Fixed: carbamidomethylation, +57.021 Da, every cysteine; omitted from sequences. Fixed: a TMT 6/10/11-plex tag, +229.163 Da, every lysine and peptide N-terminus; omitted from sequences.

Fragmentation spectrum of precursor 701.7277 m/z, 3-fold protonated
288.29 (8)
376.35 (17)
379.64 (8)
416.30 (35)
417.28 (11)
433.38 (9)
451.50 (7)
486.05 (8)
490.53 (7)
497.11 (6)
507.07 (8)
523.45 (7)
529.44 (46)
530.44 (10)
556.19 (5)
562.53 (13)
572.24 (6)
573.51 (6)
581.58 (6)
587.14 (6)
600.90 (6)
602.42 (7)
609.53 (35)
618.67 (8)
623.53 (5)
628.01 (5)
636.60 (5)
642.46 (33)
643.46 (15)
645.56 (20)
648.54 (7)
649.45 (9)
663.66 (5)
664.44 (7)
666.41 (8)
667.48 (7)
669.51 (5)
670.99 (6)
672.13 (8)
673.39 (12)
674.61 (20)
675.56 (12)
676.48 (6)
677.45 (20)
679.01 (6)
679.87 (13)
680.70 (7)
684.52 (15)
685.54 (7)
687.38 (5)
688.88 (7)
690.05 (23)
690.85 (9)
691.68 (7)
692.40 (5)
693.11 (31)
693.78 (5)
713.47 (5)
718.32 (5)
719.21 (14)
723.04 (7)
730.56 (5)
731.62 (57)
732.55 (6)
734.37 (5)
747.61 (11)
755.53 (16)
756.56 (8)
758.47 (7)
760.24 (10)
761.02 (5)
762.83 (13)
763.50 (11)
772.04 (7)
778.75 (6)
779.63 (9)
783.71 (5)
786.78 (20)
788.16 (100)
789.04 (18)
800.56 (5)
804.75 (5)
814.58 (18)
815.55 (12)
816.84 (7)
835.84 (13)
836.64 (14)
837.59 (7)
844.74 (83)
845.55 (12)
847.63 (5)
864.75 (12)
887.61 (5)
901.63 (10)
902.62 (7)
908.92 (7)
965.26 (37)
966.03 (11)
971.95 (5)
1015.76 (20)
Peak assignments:
m/z 288.29: y2
m/z 416.30: y3
m/z 417.28: y3 isotope
m/z 529.44: y4
m/z 530.44: y4 isotope
m/z 609.53: b9 2+
m/z 642.46: y5
m/z 643.46: y5 isotope
m/z 645.56: y11 2+
m/z 693.11: y12-H2O 2+
m/z 731.62: b11 2+
m/z 755.53: y6
m/z 756.56: y6 isotope
m/z 788.16: b12 2+
m/z 814.58: b5
m/z 815.55: b5 isotope
m/z 844.74: b13 2+
m/z 901.63: b6
m/z 902.62: b6 isotope
m/z 965.26: b15 2+
Call: TLQELSSNDMLLLQLR
Chance of being right: 90%
Modifications: only the fixed ones; Precursor error: +0.2 ppm; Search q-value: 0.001; Source protein: ARL14 effector protein (ARL14EP, Q8N8R7); Location: 30-45; Organism: Homo sapiens

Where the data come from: The sample derives from Homo sapiens. Proteins were subjected to digestion with trypsin. Which instrument and fragmentation? Orbitrap Fusion Lumos and CID. Fragment m/z values are accurate only to about 0.5.